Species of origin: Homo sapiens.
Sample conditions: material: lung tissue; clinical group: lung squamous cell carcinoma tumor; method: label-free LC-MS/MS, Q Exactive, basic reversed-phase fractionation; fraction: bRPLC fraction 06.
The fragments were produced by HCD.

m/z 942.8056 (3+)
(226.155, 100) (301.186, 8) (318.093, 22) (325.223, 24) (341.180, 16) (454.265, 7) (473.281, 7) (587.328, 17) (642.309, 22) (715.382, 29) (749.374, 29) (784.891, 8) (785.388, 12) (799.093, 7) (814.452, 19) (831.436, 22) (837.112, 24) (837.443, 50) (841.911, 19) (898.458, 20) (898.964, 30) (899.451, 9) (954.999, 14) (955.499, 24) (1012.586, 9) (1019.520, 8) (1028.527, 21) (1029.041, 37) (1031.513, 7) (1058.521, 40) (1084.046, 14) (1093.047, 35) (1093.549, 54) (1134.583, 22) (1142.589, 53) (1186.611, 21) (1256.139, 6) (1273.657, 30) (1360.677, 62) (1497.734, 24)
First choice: SDDPKVEFLLNAHSSKDEVQNAVQR
Est. probability: 99%
Other candidates: none
PTMs: none
Molecular formula: C120H192N36O43
Precursor error: +0.2 ppm
Backbone bonds with an ion: 17 of 24
Order taken from the database: S1-D3, P4-K5, D17-E18, A22-R25
Explained peaks:
mz,ion
473.281,y4
587.328,y5
715.382,y6
814.452,y7
1058.521,y9
1186.611,y10
1273.657,y11
1360.677,y12
1497.734,y13
749.374,y13++
784.891,y14++
841.911,y15++
898.458,y16++
954.999,y17++
1028.527,y18++
1093.047,y19++
1142.589,y20++
837.112,y22+++
318.093,b3
642.309,b6
1031.513,b9
1019.520,y18-H2O++
1084.046,y19-H2O++
226.155,internal-PK
325.223,internal-PKV
341.180,internal-DPK
454.265,internal-PKVE
785.388,y14++ isotope
837.443,y22+++ isotope
898.964,y16++ isotope
955.499,y17++ isotope
1093.549,y19++ isotope